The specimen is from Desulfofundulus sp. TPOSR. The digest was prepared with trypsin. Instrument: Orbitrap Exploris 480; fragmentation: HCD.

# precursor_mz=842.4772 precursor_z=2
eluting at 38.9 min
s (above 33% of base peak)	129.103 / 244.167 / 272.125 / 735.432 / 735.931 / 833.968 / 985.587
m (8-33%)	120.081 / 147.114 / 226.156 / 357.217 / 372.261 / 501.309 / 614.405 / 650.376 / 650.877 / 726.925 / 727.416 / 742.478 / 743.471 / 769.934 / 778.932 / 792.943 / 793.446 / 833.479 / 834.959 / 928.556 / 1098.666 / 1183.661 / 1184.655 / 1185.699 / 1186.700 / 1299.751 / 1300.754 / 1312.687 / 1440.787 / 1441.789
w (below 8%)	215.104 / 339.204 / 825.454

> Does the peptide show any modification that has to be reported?
No reportable modification.

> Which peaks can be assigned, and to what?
{"147.114": "y1 +K", "244.167": "y2 +P", "372.261": "y3 +K", "501.309": "y4 +E", "742.478": "y6 +KL", "928.556": "y7 +W", "985.587": "y8 +G", "1098.666": "y9 +L", "1185.699": "y10 +S", "1299.751": "y11 +N", "650.376": "y11(2+)", "735.432": "y13(2+) +GL", "792.943": "y14(2+) +D", "215.104": "b2 +VD", "272.125": "b3 +G", "1183.661": "b11", "1312.687": "b12 +E", "1440.787": "b13 +K", "129.103": "y1-18", "226.156": "y2-18", "726.925": "y13-17(2+)", "833.479": "precursor-18(2+)", "833.968": "precursor-17(2+)", "650.877": "y11(2+) iso1", "735.931": "y13(2+) iso1", "793.446": "y14(2+) iso1", "1184.655": "b11 iso1", "1186.700": "y10 iso1", "1300.754": "y11 iso1", "1441.789": "b13 iso1"}

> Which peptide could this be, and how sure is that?
  VDGLNSLGWKLEKPK | very strong, 99%

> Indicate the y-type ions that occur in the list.
y1, y2, y3, y4, y6, y7, y8, y9, y10, y11, y13 and y14.

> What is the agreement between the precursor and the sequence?
Calculation gives m/z 842.4751, hence an error of +2.5 ppm.